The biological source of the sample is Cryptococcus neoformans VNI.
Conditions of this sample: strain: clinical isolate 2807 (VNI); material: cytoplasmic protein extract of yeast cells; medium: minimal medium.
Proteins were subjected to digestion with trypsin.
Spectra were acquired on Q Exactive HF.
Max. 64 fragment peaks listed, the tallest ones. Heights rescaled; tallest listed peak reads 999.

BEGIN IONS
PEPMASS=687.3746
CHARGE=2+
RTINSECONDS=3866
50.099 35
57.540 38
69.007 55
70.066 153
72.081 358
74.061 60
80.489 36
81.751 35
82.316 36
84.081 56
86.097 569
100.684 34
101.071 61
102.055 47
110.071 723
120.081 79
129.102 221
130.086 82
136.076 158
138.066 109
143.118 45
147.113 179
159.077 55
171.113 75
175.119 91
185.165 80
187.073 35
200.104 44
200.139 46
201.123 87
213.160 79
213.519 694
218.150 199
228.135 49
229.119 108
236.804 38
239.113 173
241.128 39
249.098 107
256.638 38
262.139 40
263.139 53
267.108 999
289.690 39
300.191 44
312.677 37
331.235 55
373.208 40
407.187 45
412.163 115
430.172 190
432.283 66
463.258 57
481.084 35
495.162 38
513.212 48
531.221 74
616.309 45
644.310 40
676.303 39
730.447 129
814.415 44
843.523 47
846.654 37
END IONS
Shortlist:
- HEYTIGLQTLAK 0.99
Modified residues: none
Elemental formula: C62H100N16O19
Theoretical neutral mass: 1372.7351 Da
Intensity explained: 63%
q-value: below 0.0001
Source protein: Nit protein 1 (CNAG_03924, J9VLI0)
Protein's organism: Cryptococcus neoformans
Measured neutral mass: 1372.735 Da
Order not shown by the fragments: H1-E2, G6-L7
Interpreted peaks: 147.113 (y1+) | 218.150 (y2+) | 331.235 (y3+) | 432.283 (y4+) | 730.447 (y7+) | 843.523 (y8+) | 267.108 (b2+) | 430.172 (b3+) | 531.221 (b4+) | 644.310 (b5+) | 814.415 (b7+) | 129.102 (y1-H2O+) | 130.086 (y1-NH3+) | 200.139 (y2-H2O+) | 201.123 (y2-NH3+) | 249.098 (b2-H2O+) | 412.163 (b3-H2O+) | 513.212 (b4-H2O+) | 239.113 (a2+) | 616.309 (a5+) | 143.118 (int(IG-CO)) | 171.113 (int(IG)) | 74.061 (immonium T) | 84.081 (immonium K-NH3) | 86.097 (immonium L/I) | 101.071 (immonium Q) | 102.055 (immonium E) | 110.071 (immonium H) | 136.076 (immonium Y)